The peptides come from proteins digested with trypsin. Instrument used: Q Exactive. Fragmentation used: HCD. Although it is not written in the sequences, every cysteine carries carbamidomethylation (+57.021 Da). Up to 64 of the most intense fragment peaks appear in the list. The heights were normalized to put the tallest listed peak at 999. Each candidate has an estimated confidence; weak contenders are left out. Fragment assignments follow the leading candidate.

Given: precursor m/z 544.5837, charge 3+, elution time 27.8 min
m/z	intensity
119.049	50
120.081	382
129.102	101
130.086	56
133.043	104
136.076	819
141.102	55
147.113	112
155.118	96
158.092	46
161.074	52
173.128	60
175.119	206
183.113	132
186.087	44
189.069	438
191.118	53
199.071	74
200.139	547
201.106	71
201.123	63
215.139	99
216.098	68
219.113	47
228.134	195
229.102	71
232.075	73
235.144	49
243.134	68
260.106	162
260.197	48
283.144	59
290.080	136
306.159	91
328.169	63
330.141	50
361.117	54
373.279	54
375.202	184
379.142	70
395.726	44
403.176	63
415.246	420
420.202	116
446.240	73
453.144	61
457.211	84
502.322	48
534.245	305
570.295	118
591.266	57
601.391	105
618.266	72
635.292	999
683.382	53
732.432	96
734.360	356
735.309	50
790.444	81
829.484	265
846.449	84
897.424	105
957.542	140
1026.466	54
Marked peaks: 120.081 [immonium F], 133.043 [immonium C(cam)], 136.076 [immonium Y], 158.092 [y1-NH3], 173.128 [int. VT-CO], 175.119 [y1], 183.113 [int. VT-H2O], 191.118 [int. FA-CO], 200.139 [a2], 201.123 [int. VT], 216.098 [int. TN], 219.113 [int. FA], 228.134 [b2], 232.075 [int. AC], 290.080 [int. CE], 306.159 [y2], 330.141 [int. TNN], 361.117 [int. ACE], 375.202 [b3], 379.142 [int. FAC], 403.176 [y3-NH3], 420.202 [y3], 446.240 [b4], 453.144 [int. CEY], 534.245 [y4], 618.266 [y5-NH3], 635.292 [y5], 734.360 [y6], 735.309 [b6], 897.424 [y7], 1026.466 [y8]
Ranking: {"NLFACEYVTNNMR": "99%"}
Chemical formula: C69H106N20O22S2; Monoisotopic mass: 1630.7232 Da; Mass error: +3.7 ppm; Share of listed intensity explained: 62%; Bond coverage: 11 of 12; Measured neutral mass: 1630.729 Da; Residues whose order the peaks leave open: N1-L2